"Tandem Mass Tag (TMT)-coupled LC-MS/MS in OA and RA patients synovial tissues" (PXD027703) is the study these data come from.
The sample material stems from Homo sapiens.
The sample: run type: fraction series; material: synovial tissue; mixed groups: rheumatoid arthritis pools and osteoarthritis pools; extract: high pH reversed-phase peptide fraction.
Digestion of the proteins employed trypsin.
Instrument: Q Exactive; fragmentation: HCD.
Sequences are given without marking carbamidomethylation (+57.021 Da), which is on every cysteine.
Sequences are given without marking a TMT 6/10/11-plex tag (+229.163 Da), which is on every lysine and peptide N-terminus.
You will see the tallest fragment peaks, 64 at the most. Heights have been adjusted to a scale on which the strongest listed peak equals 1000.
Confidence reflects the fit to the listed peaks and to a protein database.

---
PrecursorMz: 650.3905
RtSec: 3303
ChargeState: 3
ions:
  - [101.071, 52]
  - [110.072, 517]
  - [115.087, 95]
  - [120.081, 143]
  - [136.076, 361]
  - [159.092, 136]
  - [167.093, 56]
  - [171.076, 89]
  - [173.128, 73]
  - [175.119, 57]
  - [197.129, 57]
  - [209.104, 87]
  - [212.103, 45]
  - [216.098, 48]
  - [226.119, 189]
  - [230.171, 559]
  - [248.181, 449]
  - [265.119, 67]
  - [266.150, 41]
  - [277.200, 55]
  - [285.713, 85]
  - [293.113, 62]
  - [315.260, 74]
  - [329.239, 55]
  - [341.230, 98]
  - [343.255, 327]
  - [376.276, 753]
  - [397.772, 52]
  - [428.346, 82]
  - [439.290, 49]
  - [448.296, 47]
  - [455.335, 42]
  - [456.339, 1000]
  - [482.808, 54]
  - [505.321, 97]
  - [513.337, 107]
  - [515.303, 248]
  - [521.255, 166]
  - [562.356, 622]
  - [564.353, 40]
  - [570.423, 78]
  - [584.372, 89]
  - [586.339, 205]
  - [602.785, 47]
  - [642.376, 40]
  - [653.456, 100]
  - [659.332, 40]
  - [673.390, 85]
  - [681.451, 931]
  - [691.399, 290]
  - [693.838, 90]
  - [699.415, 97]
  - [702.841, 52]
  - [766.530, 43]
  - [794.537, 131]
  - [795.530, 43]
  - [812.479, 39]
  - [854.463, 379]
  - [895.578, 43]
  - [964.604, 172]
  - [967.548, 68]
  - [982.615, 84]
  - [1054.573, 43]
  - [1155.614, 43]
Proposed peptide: LIPQITSIYEWK (0.99)
Modifications: only the fixed ones
Formula: C88[13C]8H151N17[15N]2O23
Calculated monoisotopic mass: 1948.1439 Da
Precursor error: +2.9 ppm
Explained intensity: 63%
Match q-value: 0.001
Source protein: Protein CutA (CUTA, O60888)
Peptide ends: one end was not made by the enzyme
Order not fixed by the main ion series: P3-Q4
Ions assigned:
  376.276 y1
  562.356 y2
  691.399 y3
  854.463 y4
  967.548 y5
  1054.573 y6
  343.255 b1
  456.339 b2
  681.451 b4
  794.537 b5
  895.578 b6
  982.615 b7
  673.390 y3-18
  964.604 b7-18
  315.260 a1
  428.346 a2
  653.456 a4
  226.119 int PQ
  265.119 int YE-28
  293.113 int YE
  101.071 imm Q
  136.076 imm Y
  159.092 imm W
  230.171 intact tag